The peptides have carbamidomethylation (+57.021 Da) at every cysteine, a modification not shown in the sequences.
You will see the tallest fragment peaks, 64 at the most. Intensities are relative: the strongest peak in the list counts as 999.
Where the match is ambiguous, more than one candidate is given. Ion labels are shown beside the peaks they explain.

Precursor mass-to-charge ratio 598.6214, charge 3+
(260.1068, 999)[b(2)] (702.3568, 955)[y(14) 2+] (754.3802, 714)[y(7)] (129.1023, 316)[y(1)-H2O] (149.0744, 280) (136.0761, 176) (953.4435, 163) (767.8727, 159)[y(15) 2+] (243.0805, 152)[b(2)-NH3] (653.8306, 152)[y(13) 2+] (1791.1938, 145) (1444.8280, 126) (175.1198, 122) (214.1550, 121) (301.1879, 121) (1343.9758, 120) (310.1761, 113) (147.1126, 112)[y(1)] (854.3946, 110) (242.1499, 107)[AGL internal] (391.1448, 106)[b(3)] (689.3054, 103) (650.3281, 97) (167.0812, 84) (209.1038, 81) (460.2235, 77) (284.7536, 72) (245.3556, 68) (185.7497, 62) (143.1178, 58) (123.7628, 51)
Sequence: MQMPSSAGLHPTGHQSK
ID confidence: 0.90
Molecular formula: C74H120N24O24S2; Error: +4.2 ppm; Matched intensity: 62%; Residues whose order the peaks leave open: M1-Q2, S5-H10, P11-S16

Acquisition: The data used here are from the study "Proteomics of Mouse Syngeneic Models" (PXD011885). The specimen is from Mus musculus. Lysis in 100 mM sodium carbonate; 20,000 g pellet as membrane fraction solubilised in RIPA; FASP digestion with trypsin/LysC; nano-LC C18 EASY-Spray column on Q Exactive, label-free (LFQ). Recorded for this sample: strain: LLCsr; tumor type: lung cancer; extract: membrane-enriched fraction. Proteins were cut into peptides with trypsin. Instrument and fragmentation method: Q Exactive, HCD.